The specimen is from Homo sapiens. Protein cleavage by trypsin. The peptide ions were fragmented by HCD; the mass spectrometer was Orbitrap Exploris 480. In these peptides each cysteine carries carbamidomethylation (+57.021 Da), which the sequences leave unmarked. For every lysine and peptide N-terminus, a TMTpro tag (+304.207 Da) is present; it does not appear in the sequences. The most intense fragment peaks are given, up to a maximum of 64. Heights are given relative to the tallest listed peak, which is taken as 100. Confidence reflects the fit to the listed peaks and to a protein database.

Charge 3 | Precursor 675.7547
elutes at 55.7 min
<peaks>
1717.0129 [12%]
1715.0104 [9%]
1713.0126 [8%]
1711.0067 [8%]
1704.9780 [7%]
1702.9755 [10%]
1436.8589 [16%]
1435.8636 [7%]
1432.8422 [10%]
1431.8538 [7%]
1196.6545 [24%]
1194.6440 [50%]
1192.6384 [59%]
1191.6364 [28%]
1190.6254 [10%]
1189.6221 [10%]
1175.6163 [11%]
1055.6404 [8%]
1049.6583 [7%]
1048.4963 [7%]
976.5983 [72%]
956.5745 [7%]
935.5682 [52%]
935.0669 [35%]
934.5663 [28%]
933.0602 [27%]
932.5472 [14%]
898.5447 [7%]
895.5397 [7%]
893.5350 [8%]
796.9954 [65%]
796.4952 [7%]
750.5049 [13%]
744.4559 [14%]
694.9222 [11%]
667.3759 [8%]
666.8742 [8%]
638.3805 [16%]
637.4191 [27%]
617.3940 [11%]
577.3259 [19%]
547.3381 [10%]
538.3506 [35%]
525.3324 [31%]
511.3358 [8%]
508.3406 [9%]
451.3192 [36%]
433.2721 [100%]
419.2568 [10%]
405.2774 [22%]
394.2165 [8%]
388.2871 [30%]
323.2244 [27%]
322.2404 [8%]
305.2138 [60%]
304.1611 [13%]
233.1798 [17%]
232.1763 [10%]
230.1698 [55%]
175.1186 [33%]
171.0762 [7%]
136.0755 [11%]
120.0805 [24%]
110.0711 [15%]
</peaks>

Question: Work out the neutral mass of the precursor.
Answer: A neutral mass of 2024.242 Da follows from (m/z − 1.00728) × 3.

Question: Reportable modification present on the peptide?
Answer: No, none.

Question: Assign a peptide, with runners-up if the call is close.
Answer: QPSKPEIVSK
Certainty: 99%
Alternatives: none in contention

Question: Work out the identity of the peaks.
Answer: y1 at 451.3192, y2 at 538.3506, y3 at 637.4191, y4 at 750.5049, y6 at 976.5983, y9²⁺ at 796.9954, b1 at 433.2721, b4 at 1049.6583, b4²⁺ at 525.3324, b6²⁺ at 638.3805, b7²⁺ at 694.9222, b8²⁺ at 744.4559, a1 at 405.2774, PSK internal at 617.3940, PSKPEI internal at 956.5745, intact tag at 305.2138

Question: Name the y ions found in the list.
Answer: y1, y2, y3, y4, y6 and y9.